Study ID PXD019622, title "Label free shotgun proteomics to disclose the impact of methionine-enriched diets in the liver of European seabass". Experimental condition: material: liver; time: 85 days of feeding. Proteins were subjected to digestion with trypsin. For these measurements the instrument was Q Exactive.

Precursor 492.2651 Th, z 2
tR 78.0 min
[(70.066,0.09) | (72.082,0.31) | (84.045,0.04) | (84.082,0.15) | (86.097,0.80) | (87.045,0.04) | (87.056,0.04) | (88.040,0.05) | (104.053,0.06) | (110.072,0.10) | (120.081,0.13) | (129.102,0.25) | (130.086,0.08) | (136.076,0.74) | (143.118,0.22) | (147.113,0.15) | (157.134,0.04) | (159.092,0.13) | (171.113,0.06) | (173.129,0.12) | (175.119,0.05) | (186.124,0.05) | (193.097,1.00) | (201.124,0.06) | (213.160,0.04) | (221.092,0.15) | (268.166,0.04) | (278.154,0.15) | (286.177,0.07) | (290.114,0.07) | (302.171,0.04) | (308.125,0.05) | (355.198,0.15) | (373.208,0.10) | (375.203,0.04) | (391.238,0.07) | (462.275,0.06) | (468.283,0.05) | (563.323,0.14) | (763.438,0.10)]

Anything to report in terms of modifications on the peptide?
No, none.

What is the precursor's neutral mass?
Applying (m/z − 1.00728) × 2 yields 982.516 Da.

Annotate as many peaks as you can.
147.113 y1, 278.154 y2, 391.238 y3, 462.275 y4, 563.323 y5, 763.438 y7, 221.092 b2, 308.125 b3, 129.102 y1-H2O, 130.086 y1-NH3, 290.114 b3-H2O, 193.097 a2, 173.129 internal SL-CO, 201.124 internal SL, 268.166 internal LTA-H2O, 286.177 internal LTA, 302.171 internal SLT, 373.208 internal SLTA, 84.082 K-NH3 immonium, 86.097 L/I immonium, 104.053 M immonium, 136.076 Y immonium

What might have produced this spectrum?
  GYSLTAIMK (prob. 99%)

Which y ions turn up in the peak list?
y1, y2, y3, y4, y5 and y7.

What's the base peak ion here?
You are looking at a2 at m/z 193.097, which corresponds to the first 2 residues (GY), charge 1+, minus CO.

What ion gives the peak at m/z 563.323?
The peak at m/z 563.323 is the ion y5, which here means the last 5 residues (TAIMK), charge 1+.

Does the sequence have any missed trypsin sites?
Count: 0.